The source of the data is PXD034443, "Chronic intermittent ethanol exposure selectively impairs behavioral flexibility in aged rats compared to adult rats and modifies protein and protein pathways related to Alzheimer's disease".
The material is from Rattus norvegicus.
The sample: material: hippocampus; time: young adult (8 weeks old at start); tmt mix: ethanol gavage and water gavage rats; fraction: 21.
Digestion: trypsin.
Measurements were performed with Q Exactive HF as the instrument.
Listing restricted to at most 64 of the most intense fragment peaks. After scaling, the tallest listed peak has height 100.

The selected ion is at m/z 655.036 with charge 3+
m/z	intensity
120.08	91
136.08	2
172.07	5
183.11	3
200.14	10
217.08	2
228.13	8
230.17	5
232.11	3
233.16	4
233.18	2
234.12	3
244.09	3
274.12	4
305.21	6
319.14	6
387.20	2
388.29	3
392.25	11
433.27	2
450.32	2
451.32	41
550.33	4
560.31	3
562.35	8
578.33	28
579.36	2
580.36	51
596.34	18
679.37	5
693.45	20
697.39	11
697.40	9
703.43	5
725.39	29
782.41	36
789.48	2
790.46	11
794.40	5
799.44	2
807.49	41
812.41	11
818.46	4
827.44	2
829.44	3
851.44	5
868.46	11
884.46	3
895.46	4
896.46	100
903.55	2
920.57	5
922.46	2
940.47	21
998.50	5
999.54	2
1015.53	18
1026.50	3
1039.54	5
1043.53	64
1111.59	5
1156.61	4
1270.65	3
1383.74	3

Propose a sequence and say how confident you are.
  (+304.21)-SWFGNFINLEK(+304.21), 99%

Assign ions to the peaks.
immonium F = 120.08 | internal GN = 172.07 | internal IN-CO = 200.14 | internal IN = 228.13 | intact tag = 305.21 | internal FGN = 319.14 | b1 = 392.25 | y1 = 451.32 | a2 = 550.33 | b2-H2O = 560.31 | y2-H2O = 562.35 | b2 = 578.33 | y2 = 580.36 | y3 = 693.45 | a3 = 697.40 | b3 = 725.39 | b4 = 782.41 | y4-H2O = 789.48 | y4-NH3 = 790.46 | y4 = 807.49 | a5 = 868.46 | b5 = 896.46 | y5-NH3 = 903.55 | y5 = 920.57 | a6 = 1015.53 | b6-NH3 = 1026.50 | b6 = 1043.53 | b7 = 1156.61 | b8 = 1270.65 | b9 = 1383.74

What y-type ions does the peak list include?
y1, y2, y3, y4 and y5.